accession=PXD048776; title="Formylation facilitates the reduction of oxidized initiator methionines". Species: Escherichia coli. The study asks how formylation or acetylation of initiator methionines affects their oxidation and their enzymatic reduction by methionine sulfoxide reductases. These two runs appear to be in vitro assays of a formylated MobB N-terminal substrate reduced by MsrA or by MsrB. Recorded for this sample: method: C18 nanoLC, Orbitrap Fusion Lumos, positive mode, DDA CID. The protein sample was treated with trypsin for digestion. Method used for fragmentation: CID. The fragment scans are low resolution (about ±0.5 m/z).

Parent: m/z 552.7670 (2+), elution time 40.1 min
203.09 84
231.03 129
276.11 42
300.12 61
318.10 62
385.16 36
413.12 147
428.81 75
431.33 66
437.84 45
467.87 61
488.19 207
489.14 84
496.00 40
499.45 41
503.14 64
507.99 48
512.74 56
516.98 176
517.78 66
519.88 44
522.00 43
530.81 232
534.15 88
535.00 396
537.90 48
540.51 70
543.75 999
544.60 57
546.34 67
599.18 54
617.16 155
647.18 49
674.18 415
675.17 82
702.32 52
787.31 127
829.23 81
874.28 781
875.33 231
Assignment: VMSLGEPDEK
Confidence: very high, 99%
Mods: none
Theoretical neutral mass: 1103.5169 Da
Mass error: +2.3 ppm
Protein match: Putative oxidoreductase YgfK (ygfK, Q8XD75)
Residues: 753-762
Peak assignments: 276.11 = y2+ | 617.16 = y5+ | 674.18 = y6+ | 787.31 = y7+ | 874.28 = y8+ | 437.84 = y8++ | 503.14 = y9++ | 231.03 = b2+ | 318.10 = b3+ | 829.23 = b8+ | 413.12 = b4-H2O+ | 203.09 = a2+ | 488.19 = y4+ or b5+ | 543.75 = parent-H2O++ | 675.17 = y6+ iso1 | 875.33 = y8+ iso1